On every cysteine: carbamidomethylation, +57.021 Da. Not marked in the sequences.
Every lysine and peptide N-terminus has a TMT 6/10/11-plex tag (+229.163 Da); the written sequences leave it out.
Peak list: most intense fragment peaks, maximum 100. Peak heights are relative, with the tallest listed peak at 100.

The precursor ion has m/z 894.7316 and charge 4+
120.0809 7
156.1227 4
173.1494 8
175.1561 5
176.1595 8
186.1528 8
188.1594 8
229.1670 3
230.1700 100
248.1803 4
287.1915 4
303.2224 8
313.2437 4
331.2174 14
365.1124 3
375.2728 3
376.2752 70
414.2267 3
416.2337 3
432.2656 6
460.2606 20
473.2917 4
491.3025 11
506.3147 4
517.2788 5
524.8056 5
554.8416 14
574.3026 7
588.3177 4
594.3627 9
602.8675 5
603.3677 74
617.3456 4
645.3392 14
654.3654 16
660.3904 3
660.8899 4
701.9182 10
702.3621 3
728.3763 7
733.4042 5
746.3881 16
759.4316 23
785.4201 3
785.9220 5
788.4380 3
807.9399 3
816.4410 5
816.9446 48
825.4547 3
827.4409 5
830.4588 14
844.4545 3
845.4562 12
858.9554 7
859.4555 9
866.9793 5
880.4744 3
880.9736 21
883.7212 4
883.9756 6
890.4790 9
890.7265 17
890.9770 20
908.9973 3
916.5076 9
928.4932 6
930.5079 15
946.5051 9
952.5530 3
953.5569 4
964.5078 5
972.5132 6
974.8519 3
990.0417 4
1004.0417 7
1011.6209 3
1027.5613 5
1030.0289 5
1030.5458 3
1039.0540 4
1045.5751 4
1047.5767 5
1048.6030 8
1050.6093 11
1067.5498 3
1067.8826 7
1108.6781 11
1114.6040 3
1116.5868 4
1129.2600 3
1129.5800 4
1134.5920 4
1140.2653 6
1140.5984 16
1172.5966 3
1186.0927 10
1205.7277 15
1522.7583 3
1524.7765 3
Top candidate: TEGGATVTVKDDQVFSM[Dioxidation]NPPKYDK [0.90]
Theoretical neutral mass: 3574.9000 Da
Mass error: -0.8 ppm
Matched intensity: 78%
Cleavages seen: 22 of 23
From protein: Myosin-4 (Myh4, Q5SX39)
Fragment ions:
immonium F	120.0809
whole tag	230.1700
a1	303.2224
b1	331.2174
int(SM[Dioxidation]N)	365.1124
y1	376.2752
a2	432.2656
b2	460.2606
y2-H2O	473.2917
y2	491.3025
y4(2+)	506.3147
b3	517.2788
y5(2+)	554.8416
b4	574.3026
int(KDD)	588.3177
y6-H2O(2+)	594.3627
y6(2+)	603.3677
a5	617.3456
b5	645.3392
y3	654.3654
y7(2+)	660.3904
y7(2+) isotope	660.8899
b10(2+)	701.9182
b6-H2O	728.3763
int(PKYD)	733.4042
b6	746.3881
b11(2+)	759.4316
y9(2+)	785.4201
y9(2+) isotope	785.9220
b12-H2O(2+)	807.9399
b12(2+)	816.9446
b7-H2O	827.4409
int(PPKYD)	830.4588
y15(3+)	844.4545
b7	845.4562
y10(2+)	858.9554
y10(2+) isotope	859.4555
b13(2+)	880.9736
parent-NH3(4+)	890.4790
parent-NH3(4+) isotope	890.7265
parent-NH3(4+) 2nd isotope	890.9770
b8-H2O	928.4932
b14(2+)	930.5079
b8	946.5051
y12(2+)	972.5132
b21(3+)	974.8519
b15(2+)	1004.0417
y4	1011.6209
b9-H2O	1027.5613
y13(2+)	1030.0289
b16-NH3(2+)	1039.0540
b9	1045.5751
b23(3+)	1067.5498
b23(3+) isotope	1067.8826
y5	1108.6781
b18(2+)	1186.0927
y6	1205.7277

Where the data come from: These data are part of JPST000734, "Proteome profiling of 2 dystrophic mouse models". Taxon: Mus musculus. Sample conditions: strain: C57BL/6 background; material: tibialis anterior muscle; health: mixed: healthy and Duchenne muscular dystrophy models; multiplexed genotypes: wild type, mdx, mdx52 (3 mice each); fraction: IEF fraction 59. Proteolysis: trypsin. How were the spectra acquired? On Q Exactive, using HCD.